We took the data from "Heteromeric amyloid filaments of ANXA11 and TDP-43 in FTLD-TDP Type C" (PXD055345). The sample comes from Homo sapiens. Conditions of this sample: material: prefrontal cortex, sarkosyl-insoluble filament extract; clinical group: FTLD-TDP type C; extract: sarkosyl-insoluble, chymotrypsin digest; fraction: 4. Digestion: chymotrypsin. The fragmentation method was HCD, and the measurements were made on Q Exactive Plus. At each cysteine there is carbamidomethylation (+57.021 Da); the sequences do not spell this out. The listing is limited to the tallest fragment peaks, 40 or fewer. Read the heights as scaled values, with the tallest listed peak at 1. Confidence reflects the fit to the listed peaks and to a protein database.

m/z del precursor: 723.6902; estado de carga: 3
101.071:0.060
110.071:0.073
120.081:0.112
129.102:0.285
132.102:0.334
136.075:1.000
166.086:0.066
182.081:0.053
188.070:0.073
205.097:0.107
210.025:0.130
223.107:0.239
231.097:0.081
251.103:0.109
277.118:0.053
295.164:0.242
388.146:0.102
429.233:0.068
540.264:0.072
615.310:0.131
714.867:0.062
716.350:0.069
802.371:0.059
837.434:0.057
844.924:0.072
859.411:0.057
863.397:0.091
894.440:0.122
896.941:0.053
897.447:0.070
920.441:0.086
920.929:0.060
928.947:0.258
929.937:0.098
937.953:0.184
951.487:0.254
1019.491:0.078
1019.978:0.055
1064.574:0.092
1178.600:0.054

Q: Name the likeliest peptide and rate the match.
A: SGNEKVTM[Oxidation]QNLNDRLASYL [0.99]

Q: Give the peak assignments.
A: 101.071 -> imm. Q, 132.102 -> y1+, 136.075 -> imm. Y, 223.107 -> int. SY-CO, 251.103 -> int. SY, 295.164 -> y2+, 388.146 -> b4+, 615.310 -> b6+, 716.350 -> b7+, 802.371 -> b14++, 837.434 -> y7+, 863.397 -> b8+, 894.440 -> b16++, 928.947 -> b17-H2O++, 937.953 -> b17++, 951.487 -> y8+, 1019.491 -> b18++, 1064.574 -> y9+, 1178.600 -> y10+

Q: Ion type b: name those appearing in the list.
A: b4, b6, b7, b8, b14, b16, b17 and b18.

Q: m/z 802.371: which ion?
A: At m/z 802.371: b14++, corresponding to the first 14 residues (SGNEKVTMQNLNDR), charge 2+.

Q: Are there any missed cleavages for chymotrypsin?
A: Total missed: 3 (after L11, L15 and Y18).